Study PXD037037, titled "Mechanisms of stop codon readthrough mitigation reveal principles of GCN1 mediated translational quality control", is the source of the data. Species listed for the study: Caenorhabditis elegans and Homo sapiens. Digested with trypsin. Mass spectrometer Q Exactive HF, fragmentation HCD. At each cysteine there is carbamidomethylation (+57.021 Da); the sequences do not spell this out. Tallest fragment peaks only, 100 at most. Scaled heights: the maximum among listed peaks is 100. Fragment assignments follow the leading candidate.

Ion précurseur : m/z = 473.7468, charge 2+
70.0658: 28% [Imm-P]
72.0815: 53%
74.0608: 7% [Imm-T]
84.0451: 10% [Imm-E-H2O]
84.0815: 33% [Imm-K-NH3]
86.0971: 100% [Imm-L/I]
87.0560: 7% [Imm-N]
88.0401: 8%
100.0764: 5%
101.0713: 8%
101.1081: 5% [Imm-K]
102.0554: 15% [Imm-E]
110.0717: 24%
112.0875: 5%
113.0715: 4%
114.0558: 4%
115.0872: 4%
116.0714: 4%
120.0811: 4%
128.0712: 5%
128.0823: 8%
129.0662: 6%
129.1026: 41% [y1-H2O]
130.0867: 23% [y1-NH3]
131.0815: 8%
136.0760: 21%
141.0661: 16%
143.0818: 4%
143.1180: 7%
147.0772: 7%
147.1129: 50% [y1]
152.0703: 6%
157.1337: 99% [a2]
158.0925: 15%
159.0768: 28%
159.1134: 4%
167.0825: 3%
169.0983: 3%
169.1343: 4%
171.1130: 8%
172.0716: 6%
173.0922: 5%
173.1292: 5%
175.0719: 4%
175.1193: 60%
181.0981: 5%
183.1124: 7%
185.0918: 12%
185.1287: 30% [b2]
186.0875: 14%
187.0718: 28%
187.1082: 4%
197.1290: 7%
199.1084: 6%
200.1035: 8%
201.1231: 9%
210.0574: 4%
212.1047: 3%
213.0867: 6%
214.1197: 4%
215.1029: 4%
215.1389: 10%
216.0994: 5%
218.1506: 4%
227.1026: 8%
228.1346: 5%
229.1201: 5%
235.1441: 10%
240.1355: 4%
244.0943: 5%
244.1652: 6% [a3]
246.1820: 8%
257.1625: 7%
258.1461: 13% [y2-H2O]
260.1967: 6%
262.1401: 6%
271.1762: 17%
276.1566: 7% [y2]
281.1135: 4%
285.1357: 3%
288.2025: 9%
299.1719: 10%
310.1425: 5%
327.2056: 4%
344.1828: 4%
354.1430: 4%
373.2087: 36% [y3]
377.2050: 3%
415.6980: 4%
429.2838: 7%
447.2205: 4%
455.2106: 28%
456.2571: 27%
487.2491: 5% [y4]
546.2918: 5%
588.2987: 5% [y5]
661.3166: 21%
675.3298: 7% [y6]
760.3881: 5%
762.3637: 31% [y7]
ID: ALSSTNPEK
Confidence: high
Intensity explained: 44%; Order not fixed by the main ion series: A1-L2